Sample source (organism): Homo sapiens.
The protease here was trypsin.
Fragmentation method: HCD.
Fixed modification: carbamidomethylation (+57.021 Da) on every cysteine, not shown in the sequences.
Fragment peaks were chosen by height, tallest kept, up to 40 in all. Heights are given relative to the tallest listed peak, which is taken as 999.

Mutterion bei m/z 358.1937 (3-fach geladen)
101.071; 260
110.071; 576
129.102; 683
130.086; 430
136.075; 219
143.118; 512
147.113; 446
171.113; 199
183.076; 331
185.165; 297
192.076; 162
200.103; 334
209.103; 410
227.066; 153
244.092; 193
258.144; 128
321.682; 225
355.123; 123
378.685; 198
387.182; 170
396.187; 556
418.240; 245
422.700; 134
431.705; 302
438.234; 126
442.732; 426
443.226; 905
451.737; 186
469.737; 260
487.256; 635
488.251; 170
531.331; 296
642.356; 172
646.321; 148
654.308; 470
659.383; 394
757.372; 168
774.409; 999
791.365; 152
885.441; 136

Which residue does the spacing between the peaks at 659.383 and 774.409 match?
With a residue mass of 115.027, aspartate (D) matches the gap of 115.026.

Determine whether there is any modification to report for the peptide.
No, none to report.

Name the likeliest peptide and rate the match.
VAQDQLRDK (strong, 90%)

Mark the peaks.
| m/z | ion |
|---|---|
| 101.071 | immonium Q |
| 129.102 | y1-18 |
| 130.086 | y1-17 |
| 143.118 | a2 |
| 147.113 | y1 |
| 171.113 | b2 |
| 200.103 | AQ internal |
| 244.092 | QD internal |
| 321.682 | y5-17^2 |
| 396.187 | b4-18 |
| 418.240 | y3 |
| 442.732 | y7-18^2 |
| 443.226 | y7-17^2 |
| 451.737 | y7^2 |
| 487.256 | y8^2 |
| 642.356 | y5-17 |
| 659.383 | y5 |
| 774.409 | y6 |
| 885.441 | y7-17 |

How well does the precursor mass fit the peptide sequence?
Computed m/z 358.1964, giving -7.4 ppm error.

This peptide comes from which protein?
Mannosyl-oligosaccharide 1,2-alpha-mannosidase IA (MAN1A1, P33908), residues 157 to 165.